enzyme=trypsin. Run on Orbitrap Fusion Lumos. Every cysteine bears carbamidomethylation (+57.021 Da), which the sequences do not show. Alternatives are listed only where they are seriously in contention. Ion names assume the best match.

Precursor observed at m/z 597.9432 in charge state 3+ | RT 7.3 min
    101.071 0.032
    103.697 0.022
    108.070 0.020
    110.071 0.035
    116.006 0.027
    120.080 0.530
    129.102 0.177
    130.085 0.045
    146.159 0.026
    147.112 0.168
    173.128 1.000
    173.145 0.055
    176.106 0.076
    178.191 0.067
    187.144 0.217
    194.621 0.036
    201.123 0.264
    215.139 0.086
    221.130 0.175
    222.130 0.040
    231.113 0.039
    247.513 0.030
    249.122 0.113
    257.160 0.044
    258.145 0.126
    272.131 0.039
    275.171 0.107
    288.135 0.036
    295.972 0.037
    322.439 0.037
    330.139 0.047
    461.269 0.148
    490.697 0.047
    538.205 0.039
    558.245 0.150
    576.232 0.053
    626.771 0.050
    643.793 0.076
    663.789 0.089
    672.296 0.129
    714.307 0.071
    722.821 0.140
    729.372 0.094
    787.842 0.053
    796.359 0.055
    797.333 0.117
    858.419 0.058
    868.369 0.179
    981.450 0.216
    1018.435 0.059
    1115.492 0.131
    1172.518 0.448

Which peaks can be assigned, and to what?
147.112 y_1 +K, 275.171 y_2 +Q, 461.269 y_4 +SV, 729.372 y_6 +MH, 858.419 y_7 +E, 1018.435 y_8 +C, 1115.492 y_9 +P, 558.245 y_9++, 1172.518 y_10 +G, 643.793 y_11++ +N, 672.296 y_12++ +G, 722.821 y_13++ +T, 796.359 y_14++ +F, 201.123 b_2 +SL, 129.102 y_1-H2O, 130.085 y_1-NH3, 257.160 y_2-H2O, 258.145 y_2-NH3, 222.130 y_4-H2O++, 663.789 y_12-NH3++, 714.307 y_13-NH3++, 787.842 y_14-NH3++, 173.128 a_2, 221.130 internal FT-CO, 231.113 internal FT-H2O, 249.122 internal FT, 330.139 internal TGNG, 101.071 imm. Q, 110.071 imm. H, 120.080 imm. F

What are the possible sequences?
SLFTGNGPCEMHSVQK
Est. probability: 0.99

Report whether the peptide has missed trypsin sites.
No missed cleavages.

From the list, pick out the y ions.
y1, y2, y4, y6, y7, y8, y9, y10, y11, y12, y13 and y14.

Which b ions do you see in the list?
b2.